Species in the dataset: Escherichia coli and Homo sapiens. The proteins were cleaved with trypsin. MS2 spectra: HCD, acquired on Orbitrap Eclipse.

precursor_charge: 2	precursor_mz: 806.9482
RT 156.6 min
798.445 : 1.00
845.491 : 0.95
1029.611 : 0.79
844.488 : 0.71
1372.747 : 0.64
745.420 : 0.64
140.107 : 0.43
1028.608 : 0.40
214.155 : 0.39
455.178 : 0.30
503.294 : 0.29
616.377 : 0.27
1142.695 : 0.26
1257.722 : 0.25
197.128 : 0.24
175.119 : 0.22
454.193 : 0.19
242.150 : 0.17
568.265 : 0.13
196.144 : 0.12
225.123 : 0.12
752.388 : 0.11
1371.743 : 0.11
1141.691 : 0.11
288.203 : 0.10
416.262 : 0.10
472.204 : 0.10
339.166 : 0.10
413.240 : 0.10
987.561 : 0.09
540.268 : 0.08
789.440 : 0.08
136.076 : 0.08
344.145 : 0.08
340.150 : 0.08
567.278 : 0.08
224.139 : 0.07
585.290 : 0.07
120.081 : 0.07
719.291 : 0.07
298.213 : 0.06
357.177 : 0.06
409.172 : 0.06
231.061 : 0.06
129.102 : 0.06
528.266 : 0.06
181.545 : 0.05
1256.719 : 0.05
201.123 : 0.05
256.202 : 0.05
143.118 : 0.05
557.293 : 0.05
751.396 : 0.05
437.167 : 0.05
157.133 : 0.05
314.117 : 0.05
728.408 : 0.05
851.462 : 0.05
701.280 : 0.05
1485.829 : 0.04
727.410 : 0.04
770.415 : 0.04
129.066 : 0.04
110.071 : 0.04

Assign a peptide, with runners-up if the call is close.
QLDDLK[+56.0262]VELSQLR
Estimated probability: 0.90

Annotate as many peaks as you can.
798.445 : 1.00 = ?
845.491 : 0.95 = ?
1029.611 : 0.79 = ?
844.488 : 0.71 = y7
1372.747 : 0.64 = ?
745.420 : 0.64 = y6
140.107 : 0.43 = ?
1028.608 : 0.40 = y8
214.155 : 0.39 = a2
455.178 : 0.30 = b4-17
503.294 : 0.29 = y4
616.377 : 0.27 = y5
1142.695 : 0.26 = ?
1257.722 : 0.25 = ?
197.128 : 0.24 = ?
175.119 : 0.22 = y1
454.193 : 0.19 = b4-18
242.150 : 0.17 = b2
568.265 : 0.13 = b5-17
196.144 : 0.12 = ?
225.123 : 0.12 = b2-17
752.388 : 0.11 = b6-17
1371.743 : 0.11 = y11
1141.691 : 0.11 = y9
288.203 : 0.10 = y2
416.262 : 0.10 = y3
472.204 : 0.10 = b4
339.166 : 0.10 = b3-18
413.240 : 0.10 = internal-DLK[+56.0262]
987.561 : 0.09 = ?
540.268 : 0.08 = ?
789.440 : 0.08 = ?
136.076 : 0.08 = ?
344.145 : 0.08 = internal-LDD
340.150 : 0.08 = b3-17
567.278 : 0.08 = b5-18
224.139 : 0.07 = b2-18
585.290 : 0.07 = b5
120.081 : 0.07 = ?
719.291 : 0.07 = ?
298.213 : 0.06 = internal-LK[+56.0262]
357.177 : 0.06 = b3
409.172 : 0.06 = ?
231.061 : 0.06 = internal-DD
129.102 : 0.06 = ?
528.266 : 0.06 = internal-DDLK[+56.0262]
181.545 : 0.05 = ?
1256.719 : 0.05 = y10
201.123 : 0.05 = internal-LS
256.202 : 0.05 = ?
143.118 : 0.05 = ?
557.293 : 0.05 = a5
751.396 : 0.05 = b6-18
437.167 : 0.05 = ?
157.133 : 0.05 = ?
314.117 : 0.05 = ?
728.408 : 0.05 = ?
851.462 : 0.05 = ?
701.280 : 0.05 = ?
1485.829 : 0.04 = ?
727.410 : 0.04 = y6-18
770.415 : 0.04 = ?
129.066 : 0.04 = ?
110.071 : 0.04 = ?

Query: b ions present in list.
b2, b3, b4 and b5.

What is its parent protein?
Large ribosomal subunit protein uL29 (RPL35, P42766, Homo sapiens), residues 20 to 32.

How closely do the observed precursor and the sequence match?
Error -0.8 ppm vs. calculated m/z 806.9489.